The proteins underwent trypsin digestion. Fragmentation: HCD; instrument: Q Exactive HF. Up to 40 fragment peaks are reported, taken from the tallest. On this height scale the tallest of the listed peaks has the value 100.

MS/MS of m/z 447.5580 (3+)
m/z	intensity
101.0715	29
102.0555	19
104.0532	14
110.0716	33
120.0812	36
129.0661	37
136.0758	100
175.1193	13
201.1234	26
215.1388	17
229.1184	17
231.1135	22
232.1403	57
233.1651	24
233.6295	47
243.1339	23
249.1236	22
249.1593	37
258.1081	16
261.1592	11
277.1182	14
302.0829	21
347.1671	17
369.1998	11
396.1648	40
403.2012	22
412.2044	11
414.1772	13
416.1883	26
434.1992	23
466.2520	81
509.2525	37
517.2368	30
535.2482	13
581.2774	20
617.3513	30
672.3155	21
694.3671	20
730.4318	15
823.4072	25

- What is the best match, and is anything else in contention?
  GAEFIEIDPHGR (confidence 99%)

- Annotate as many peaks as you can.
  101.0715 (a2) | 102.0555 (imm E) | 110.0716 (imm H) | 120.0812 (imm F) | 129.0661 (b2) | 175.1193 (y1) | 201.1234 (internal ID-CO) | 215.1388 (internal IE-CO) | 229.1184 (internal ID) | 232.1403 (y2) | 233.1651 (internal FI-CO) | 233.6295 (y4++) | 243.1339 (internal IE) | 249.1236 (internal EF-CO) | 258.1081 (b3) | 261.1592 (internal FI) | 277.1182 (internal EF) | 369.1998 (y3) | 403.2012 (y7-H2O++) | 412.2044 (y7++) | 466.2520 (y4) | 581.2774 (y5) | 694.3671 (y6) | 823.4072 (y7)

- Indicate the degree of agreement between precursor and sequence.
  Calculation gives m/z 447.5580, hence an error of +0.1 ppm.